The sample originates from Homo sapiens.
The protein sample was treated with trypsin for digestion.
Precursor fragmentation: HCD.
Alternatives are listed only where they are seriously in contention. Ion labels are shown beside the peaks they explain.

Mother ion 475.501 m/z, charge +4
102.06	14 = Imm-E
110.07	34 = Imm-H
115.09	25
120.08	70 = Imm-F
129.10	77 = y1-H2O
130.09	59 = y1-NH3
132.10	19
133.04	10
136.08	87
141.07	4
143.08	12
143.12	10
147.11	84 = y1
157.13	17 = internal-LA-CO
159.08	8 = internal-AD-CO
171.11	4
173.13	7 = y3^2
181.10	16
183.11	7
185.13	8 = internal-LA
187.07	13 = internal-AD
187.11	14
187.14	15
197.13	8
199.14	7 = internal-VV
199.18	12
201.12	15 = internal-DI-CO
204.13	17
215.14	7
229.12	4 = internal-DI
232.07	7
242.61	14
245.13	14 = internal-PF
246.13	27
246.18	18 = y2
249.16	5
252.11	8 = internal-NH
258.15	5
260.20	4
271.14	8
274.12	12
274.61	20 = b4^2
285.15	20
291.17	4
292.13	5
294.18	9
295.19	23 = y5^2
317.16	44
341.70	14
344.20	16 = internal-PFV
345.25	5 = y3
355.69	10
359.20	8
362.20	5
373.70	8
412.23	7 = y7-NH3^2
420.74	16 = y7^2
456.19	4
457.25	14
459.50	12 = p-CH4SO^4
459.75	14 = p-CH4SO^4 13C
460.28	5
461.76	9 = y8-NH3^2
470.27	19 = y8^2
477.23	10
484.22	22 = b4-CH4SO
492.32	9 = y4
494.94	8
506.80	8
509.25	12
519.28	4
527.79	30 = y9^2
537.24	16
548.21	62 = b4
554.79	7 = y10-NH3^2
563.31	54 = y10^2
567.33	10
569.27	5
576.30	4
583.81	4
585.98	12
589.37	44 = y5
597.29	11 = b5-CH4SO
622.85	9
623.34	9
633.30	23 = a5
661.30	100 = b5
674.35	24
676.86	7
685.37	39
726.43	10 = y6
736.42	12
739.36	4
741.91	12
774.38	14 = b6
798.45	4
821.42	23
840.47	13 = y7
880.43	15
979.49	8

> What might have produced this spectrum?
1. M(+15.99)ERDILADVNHPFVVK (99%)

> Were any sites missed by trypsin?
Count: 1. Location: after R3.

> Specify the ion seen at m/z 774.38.
m/z 774.38: b6, the first 6 residues (MERDIL), charge 1+.